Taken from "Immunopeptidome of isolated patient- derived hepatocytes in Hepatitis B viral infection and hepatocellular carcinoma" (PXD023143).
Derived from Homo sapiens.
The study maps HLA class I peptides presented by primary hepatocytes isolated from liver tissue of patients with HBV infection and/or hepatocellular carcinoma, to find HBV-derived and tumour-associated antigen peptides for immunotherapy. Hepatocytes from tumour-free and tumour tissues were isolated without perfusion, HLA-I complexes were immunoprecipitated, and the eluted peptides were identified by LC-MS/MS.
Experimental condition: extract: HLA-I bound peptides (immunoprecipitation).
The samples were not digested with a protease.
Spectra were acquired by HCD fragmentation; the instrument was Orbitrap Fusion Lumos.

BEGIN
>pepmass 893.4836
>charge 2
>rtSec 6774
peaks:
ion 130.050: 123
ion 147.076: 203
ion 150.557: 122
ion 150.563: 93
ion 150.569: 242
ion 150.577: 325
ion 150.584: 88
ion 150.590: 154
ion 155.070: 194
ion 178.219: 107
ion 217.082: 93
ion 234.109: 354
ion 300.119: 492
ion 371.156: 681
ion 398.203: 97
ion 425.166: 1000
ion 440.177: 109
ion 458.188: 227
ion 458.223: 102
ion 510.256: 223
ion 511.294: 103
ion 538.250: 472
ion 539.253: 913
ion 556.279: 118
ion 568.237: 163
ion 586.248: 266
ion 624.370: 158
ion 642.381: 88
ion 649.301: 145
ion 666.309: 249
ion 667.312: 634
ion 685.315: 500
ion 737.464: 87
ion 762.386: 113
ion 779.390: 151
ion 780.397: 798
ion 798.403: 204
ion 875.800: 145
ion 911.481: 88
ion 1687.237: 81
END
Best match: (ac)-ADAASQVLLGSGLTILSQ (0.99)
Theoretical neutral mass: 1784.9520 Da; Error: +0.4 ppm; Intensity explained: 33%; Cleavages seen: 9 of 17; From protein: Mitochondrial carrier homolog 2 (MTCH2, Q9Y6C9); Organism: Homo sapiens; Residues whose order the peaks leave open: A1-A3, G10-L16
Ions assigned: {"130.050": "y1-NH3+", "147.076": "y1+", "217.082": "y2-NH3+", "234.109": "y2+", "300.119": "b3+", "371.156": "b4+", "440.177": "b5-H2O+", "458.188": "b5+", "568.237": "b6-H2O+", "586.248": "b6+", "685.315": "b7+", "798.403": "b8+", "911.481": "b9+"}